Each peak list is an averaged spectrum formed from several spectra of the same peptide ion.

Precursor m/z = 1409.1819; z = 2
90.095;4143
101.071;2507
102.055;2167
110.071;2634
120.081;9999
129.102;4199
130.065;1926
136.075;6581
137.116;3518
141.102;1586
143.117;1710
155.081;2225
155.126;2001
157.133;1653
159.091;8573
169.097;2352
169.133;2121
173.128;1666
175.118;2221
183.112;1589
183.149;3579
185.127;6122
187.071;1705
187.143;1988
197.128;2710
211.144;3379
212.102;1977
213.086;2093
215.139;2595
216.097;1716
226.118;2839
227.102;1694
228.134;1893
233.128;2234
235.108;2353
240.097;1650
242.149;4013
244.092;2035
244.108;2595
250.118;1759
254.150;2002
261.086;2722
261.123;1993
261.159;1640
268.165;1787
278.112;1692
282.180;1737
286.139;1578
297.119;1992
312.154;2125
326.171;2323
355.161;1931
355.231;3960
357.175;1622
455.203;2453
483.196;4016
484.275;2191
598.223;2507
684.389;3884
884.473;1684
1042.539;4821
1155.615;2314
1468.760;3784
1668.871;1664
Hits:
1. EGAGWDSDFLASIGQQLGTAESLELGR(+10.01) (fairly high)
Elemental formula: C115[13C]6H187N29[15N]4O44
Calculated mass: 2816.3492 Da
Matched intensity: 40%
Protein match: Putative acyl-CoA dehydrogenase AidB (aidB, P33224)
Stretches of unproven order: E1-G2, A3-A11, S12-I13, G14-Q16, G18-T19, A20-E21, S22-L23
Peak assignments: 120.081 [imm F]; 159.091 [imm W]; 185.127 [y1]; 1042.539 [y10]; 483.196 [b5-H2O]; 242.149 [y2]; 355.231 [y3]; 684.389 [y6]; 1468.760 [y14]; 101.071 [imm Q]; 598.223 [b6-H2O]; 1155.615 [y11]; 484.275 [y4]; 102.055 [a1]; 297.119 [b4-H2O]; 187.071 [b2]; 884.473 [y8]; 1668.871 [y16]; 240.097 [b3-H2O]

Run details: Organism(s): Escherichia coli. Which fragmentation method? HCD.